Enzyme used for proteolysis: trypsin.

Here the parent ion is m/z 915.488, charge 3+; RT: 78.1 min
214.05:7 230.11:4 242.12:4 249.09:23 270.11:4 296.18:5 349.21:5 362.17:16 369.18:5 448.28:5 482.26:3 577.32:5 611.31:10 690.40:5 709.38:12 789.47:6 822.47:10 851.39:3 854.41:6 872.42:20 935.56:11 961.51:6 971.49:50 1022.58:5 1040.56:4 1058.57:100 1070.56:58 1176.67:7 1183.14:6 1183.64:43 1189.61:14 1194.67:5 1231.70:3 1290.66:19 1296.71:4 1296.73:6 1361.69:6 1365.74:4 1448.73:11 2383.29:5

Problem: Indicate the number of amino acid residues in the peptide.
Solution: 26 residues long.

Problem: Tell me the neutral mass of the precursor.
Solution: The value is 2743.442 Da, the product of (m/z − 1.00728) and 3.

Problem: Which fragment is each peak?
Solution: 349.21 = y(3) +TTK | 448.28 = y(4) +V | 577.32 = y(5) +E | 690.40 = y(6) +L | 789.47 = y(7) +V | 961.51 = y(9) +GD | 1058.57 = y(10) +P | 1189.61 = y(11) +M | 1290.66 = y(12) +T | 1361.69 = y(13) +A | 1448.73 = y(14) +S | 2383.29 = y(23) | 249.09 = b(2) +TM(ox) | 362.17 = b(3) +L | 872.42 = b(8) | 971.49 = b(9) +V | 1070.56 = b(10) +V | 1183.64 = b(11) +L | 1296.73 = b(12) +L | 1040.56 = y(10)-H2O | 1183.14 = y(23)-H2O²⁺ | 854.41 = b(8)-H2O | 1365.74 = b(13)-H2O | 270.11 = int(PGD) | 482.26 = int(PGDVL) | 611.31 = int(PGDVLE)

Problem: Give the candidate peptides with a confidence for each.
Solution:
1) TM(ox)LPPTSQVVLLSATMPGDVLEVTTK, probability 99%

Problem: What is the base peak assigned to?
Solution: The ion at m/z 1058.57 is y(10), corresponding to the last 10 residues (PGDVLEVTTK), charge 1+.

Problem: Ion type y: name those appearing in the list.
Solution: y3, y4, y5, y6, y7, y9, y10, y11, y12, y13, y14 and y23.

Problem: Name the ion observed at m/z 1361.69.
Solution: The peak at m/z 1361.69 is assigned to y(13), which represents the last 13 residues (ATMPGDVLEVTTK), charge 1+.